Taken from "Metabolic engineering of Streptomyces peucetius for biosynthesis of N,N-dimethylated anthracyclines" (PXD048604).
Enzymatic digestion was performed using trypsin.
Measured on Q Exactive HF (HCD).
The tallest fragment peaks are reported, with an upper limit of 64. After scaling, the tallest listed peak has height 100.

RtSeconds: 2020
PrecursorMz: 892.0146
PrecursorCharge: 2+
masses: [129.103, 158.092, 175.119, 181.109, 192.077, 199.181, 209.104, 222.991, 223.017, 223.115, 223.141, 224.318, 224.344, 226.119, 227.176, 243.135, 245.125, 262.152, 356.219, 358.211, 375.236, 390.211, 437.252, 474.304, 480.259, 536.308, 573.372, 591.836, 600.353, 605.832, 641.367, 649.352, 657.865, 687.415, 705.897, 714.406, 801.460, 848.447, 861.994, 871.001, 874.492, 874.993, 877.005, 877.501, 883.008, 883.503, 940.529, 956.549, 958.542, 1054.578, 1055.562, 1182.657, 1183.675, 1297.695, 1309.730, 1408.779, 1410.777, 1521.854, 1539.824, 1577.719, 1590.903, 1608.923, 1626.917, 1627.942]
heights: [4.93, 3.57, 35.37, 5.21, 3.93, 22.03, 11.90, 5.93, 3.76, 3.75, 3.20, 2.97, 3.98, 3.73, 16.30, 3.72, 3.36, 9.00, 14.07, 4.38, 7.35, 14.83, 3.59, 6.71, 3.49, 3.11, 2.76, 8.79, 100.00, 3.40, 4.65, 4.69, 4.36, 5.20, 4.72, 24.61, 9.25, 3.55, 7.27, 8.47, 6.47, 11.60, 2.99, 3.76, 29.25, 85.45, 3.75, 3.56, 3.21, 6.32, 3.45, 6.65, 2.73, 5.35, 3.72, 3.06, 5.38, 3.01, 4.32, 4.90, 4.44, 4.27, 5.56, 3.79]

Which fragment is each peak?
175.119,y1+
262.152,y2+
375.236,y3+
474.304,y4+
573.372,y5+
687.415,y6+
801.460,y7+
536.308,y9++
600.353,y10++
657.865,y11++
714.406,y12++
227.176,b2+
356.219,b3+
605.832,b10++
1309.730,b11+
1608.923,b14+
158.092,y1-NH3+
245.125,y2-NH3+
358.211,y3-NH3+
940.529,y8-NH3+
1054.578,y9-NH3+
591.836,y10-NH3++
1297.695,y11-NH3+
649.352,y11-NH3++
1410.777,y12-NH3+
705.897,y12-NH3++
1539.824,y13-NH3+
1590.903,b14-H2O+
199.181,a2+
883.008,precursor-H2O++
883.503,precursor-NH3++
243.135,int. IE

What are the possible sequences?
IIELDKNRNNVVLSR, confident, 99%

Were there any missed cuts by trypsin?
Yes, 2: after K6 and R8.

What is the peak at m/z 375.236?
m/z 375.236: y3+, the last 3 residues (LSR), charge 1+.

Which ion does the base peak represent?
Peak at m/z 600.353, assigned y10++: the last 10 residues (KNRNNVVLSR), charge 2+.

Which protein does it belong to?
30S ribosomal protein S1 (rpsA, A0ABY6I3I2), residues 176 to 190.